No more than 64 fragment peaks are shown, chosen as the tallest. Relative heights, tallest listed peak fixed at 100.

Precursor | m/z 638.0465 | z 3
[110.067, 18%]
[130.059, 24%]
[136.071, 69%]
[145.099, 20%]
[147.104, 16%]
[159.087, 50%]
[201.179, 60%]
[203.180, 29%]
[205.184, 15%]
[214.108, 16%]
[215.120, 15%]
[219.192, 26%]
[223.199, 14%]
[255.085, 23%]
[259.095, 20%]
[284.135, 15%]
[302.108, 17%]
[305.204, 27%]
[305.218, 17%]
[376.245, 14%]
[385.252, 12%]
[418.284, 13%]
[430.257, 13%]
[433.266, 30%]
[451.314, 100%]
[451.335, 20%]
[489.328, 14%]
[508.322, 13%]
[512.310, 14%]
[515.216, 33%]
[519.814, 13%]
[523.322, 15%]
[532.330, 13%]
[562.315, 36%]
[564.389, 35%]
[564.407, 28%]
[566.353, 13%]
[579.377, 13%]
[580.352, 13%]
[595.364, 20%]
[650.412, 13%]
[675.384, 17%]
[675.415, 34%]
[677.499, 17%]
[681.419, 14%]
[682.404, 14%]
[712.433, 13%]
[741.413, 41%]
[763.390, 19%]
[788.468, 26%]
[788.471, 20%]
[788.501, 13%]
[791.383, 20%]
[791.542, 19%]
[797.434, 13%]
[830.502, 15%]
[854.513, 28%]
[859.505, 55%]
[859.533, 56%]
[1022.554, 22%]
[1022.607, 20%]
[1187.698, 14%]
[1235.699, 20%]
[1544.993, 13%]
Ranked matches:
#1 (+304.21)-QELLAYVNILK(+304.21) (confidence 0.99)
Chemical formula: C75[13C]14H150N20[15N]2O23
Calculated monoisotopic mass: 1911.1655 Da
Precursor mass error: -25.0 ppm
Cleavages seen: 8 of 10
From protein: PH domain-containing protein (Ahy_A07g031422, A0A445C3S4)
Order not fixed by the main ion series: Y6-V7
Ions assigned:
[110.067, 18%] ?
[130.059, 24%] ?
[136.071, 69%] ?
[145.099, 20%] ?
[147.104, 16%] ?
[159.087, 50%] ?
[201.179, 60%] ?
[203.180, 29%] ?
[205.184, 15%] ?
[214.108, 16%] ?
[215.120, 15%] ?
[219.192, 26%] ?
[223.199, 14%] ?
[255.085, 23%] ?
[259.095, 20%] ?
[284.135, 15%] ?
[302.108, 17%] ?
[305.204, 27%] ?
[305.218, 17%] ?
[376.245, 14%] ?
[385.252, 12%] ?
[418.284, 13%] ?
[430.257, 13%] ?
[433.266, 30%] b1
[451.314, 100%] y1
[451.335, 20%] ?
[489.328, 14%] ?
[508.322, 13%] ?
[512.310, 14%] ?
[515.216, 33%] ?
[519.814, 13%] ?
[523.322, 15%] ?
[532.330, 13%] ?
[562.315, 36%] b2
[564.389, 35%] ?
[564.407, 28%] y2
[566.353, 13%] ?
[579.377, 13%] ?
[580.352, 13%] ?
[595.364, 20%] ?
[650.412, 13%] ?
[675.384, 17%] ?
[675.415, 34%] ?
[677.499, 17%] y3
[681.419, 14%] ?
[682.404, 14%] ?
[712.433, 13%] ?
[741.413, 41%] ?
[763.390, 19%] ?
[788.468, 26%] ?
[788.471, 20%] b4
[788.501, 13%] ?
[791.383, 20%] ?
[791.542, 19%] y4
[797.434, 13%] ?
[830.502, 15%] ?
[854.513, 28%] ?
[859.505, 55%] b5
[859.533, 56%] ?
[1022.554, 22%] ?
[1022.607, 20%] ?
[1187.698, 14%] ?
[1235.699, 20%] b8
[1544.993, 13%] ?

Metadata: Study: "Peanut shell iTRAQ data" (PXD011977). Sample origin: Arachis hypogaea. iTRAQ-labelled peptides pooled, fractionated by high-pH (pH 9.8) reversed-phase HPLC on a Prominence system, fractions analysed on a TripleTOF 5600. Recorded for this sample: run type: fraction series; material: shell; extract: high-pH reversed-phase peptide fraction; itraq channels: mixed treatment conditions. enzyme=trypsin. The instrument used was TripleTOF 5600.